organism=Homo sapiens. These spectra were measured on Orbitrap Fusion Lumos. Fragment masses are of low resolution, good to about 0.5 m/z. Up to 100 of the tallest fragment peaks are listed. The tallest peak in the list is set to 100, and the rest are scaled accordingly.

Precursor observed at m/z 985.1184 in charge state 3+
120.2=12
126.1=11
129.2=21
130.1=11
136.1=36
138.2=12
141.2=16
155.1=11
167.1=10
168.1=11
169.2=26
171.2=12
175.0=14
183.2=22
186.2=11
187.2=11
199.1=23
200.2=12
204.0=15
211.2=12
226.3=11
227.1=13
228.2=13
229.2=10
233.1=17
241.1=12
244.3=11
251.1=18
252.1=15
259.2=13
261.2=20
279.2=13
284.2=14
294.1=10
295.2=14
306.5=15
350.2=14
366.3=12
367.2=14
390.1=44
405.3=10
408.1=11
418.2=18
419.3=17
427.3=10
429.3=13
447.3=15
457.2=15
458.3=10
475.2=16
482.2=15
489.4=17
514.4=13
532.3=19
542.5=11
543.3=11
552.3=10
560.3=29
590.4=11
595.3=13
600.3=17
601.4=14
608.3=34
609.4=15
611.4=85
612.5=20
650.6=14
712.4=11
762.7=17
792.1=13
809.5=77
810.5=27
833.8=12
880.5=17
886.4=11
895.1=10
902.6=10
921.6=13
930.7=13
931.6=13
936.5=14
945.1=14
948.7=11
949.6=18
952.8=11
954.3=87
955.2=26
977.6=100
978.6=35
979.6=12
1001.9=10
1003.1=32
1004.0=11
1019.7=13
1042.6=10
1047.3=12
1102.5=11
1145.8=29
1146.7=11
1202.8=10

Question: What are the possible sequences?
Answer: EGYPLPYEPPATDGS(+79.97)PGPAPAPTPGPGAGR
Certainty: strong
Runners-up: EGYPLPYEPPAT(+79.97)DGSPGPAPAPTPGPGAGR (very weak)
The site of the modification is ambiguous.

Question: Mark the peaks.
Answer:
y6+	514.4
y7+	611.4
y7++	306.5
y8+	712.4
y9+	809.5
y10+	880.5
y11+	977.6
y13+	1145.8
y14+	1202.8
y15++	650.6
y17++	762.7
y22++	1003.1
b3+	350.2
b4+	447.3
b5+	560.3
b8+	949.6
b2-H2O+	169.2
a5+	532.3
a8+	921.6
y21++ or y22-H3PO4++	954.3
parent-H3PO4+++	952.8
Y immonium	136.1
y7+ 13C	612.5
y9+ 13C	810.5
y11+ 13C	978.6
y13+ 13C	1146.7